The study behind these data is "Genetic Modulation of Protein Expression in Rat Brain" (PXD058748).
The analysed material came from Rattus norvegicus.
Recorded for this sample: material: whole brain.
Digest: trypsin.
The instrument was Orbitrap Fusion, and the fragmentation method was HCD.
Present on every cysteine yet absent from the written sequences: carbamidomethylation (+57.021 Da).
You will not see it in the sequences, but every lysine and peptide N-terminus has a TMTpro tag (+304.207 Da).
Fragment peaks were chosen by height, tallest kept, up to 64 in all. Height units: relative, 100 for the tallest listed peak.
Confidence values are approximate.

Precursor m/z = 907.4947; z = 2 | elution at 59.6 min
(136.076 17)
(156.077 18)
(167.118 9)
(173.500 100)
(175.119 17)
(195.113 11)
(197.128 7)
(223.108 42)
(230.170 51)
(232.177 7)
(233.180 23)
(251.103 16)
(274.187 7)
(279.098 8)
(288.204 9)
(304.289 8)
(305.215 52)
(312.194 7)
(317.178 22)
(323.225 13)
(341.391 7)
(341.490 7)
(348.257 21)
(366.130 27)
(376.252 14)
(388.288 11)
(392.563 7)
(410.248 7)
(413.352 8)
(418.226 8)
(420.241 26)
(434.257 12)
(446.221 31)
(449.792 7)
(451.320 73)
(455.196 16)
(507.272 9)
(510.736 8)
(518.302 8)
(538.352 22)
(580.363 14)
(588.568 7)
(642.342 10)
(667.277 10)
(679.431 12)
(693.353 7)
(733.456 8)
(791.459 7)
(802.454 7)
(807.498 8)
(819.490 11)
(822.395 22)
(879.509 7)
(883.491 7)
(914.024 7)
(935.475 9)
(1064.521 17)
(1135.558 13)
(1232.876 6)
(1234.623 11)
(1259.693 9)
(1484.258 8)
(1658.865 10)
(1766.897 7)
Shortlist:
- DSWELEAVEK 99%
Calculated mass: 1812.9755 Da; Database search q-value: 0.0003; Measured neutral mass: 1812.975 Da; Order not fixed by the main ion series: none
Ion assignments:
- y1, 451.32
- y2, 580.36
- y3, 679.43
- y5, 879.51
- b1, 420.24
- b2, 507.27
- b3, 693.35
- b4, 822.40
- b5, 935.48
- b6, 1064.52
- b7, 1135.56
- b8, 1234.62
- tag ion, 305.22